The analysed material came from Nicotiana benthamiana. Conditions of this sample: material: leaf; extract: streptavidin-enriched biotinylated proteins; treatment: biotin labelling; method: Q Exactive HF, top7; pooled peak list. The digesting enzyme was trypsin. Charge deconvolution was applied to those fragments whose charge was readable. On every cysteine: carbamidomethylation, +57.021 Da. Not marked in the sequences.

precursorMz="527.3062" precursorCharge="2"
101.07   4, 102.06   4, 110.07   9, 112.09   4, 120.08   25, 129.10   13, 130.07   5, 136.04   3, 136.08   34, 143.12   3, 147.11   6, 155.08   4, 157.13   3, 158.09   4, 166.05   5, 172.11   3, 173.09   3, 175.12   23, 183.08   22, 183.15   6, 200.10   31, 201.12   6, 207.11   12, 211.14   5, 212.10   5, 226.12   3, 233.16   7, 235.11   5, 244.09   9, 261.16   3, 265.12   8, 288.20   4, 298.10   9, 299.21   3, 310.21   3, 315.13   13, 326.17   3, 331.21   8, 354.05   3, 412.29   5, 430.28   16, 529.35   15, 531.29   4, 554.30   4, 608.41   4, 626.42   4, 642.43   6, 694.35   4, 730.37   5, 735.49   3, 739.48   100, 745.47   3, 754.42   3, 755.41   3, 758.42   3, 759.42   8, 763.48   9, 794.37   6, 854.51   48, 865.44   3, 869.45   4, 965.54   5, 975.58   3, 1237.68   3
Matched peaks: 739.48 = y7; 854.51 = y8; 200.10 = b2; 175.12 = y1; 183.08 = b2-NH3; 430.28 = y4; 529.35 = y5; 315.13 = b3; 244.09 = QD internal; 298.10 = b3-NH3; 331.21 = y3; 642.43 = y6; 183.15 = PL-CO internal; 211.14 = PL internal; 965.54 = y9-NH3; 101.07 = immonium Q; 158.09 = y1-NH3; 112.09 = immonium R-NH3; 326.17 = DPL internal; 172.11 = a2; 310.21 = PLV internal
Call: AQDPLVVGVR
Estimated confidence: almost certain, 99%
Calculated monoisotopic mass: 1052.5978 Da | Mass error: +0.0 ppm | Explained intensity: 57% | Bonds covered: 7 of 9 | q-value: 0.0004 | Precursor neutral mass: 1052.598 Da